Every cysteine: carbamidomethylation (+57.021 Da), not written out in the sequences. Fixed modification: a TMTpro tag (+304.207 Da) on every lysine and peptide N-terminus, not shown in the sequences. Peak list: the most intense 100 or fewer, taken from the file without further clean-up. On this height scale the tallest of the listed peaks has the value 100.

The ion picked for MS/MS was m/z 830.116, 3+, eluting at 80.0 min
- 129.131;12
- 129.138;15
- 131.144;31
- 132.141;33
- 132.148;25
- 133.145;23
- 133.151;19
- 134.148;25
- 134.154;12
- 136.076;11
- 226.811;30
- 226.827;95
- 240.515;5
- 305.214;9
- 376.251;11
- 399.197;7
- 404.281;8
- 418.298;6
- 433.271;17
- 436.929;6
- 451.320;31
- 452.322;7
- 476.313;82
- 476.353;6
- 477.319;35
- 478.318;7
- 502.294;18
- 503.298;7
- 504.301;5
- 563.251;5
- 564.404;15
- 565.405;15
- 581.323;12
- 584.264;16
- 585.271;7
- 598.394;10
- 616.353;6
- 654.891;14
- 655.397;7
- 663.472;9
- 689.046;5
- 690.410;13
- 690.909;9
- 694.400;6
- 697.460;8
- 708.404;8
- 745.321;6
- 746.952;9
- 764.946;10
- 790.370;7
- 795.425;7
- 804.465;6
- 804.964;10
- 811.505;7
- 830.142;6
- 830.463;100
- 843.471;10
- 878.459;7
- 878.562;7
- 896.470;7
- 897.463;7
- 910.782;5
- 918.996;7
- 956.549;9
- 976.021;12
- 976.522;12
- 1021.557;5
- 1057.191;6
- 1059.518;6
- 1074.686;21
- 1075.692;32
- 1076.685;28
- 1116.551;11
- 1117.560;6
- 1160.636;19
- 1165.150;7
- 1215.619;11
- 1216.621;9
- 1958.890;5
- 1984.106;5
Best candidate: Q[Deamidated]FVDTYGVIPDHNVFK
Est. probability: 50%
Other contenders: none in contention
Fragment matches: 129.131 (tag reporter), 129.138 (tag reporter), 131.144 (tag reporter), 132.141 (tag reporter), 132.148 (tag reporter), 133.145 (tag reporter), 133.151 (tag reporter), 134.148 (tag reporter), 134.154 (tag reporter), 136.076 (immonium Y), 305.214 (cleaved tag), 451.320 (y1+), 452.322 (y1+ iso1), 581.323 (b2+), 598.394 (y2+), 697.460 (y3+), 795.425 (b4+), 811.505 (y4+), 878.459 (b5-H2O+), 896.470 (b5+), 1059.518 (b6+), 1116.551 (b7+), 1117.560 (b7+ iso1), 1160.636 (y7+), 1215.619 (b8+), 1216.621 (b8+ iso1)

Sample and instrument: Digestion of the proteins employed trypsin. Spectrometer: Orbitrap Fusion Lumos.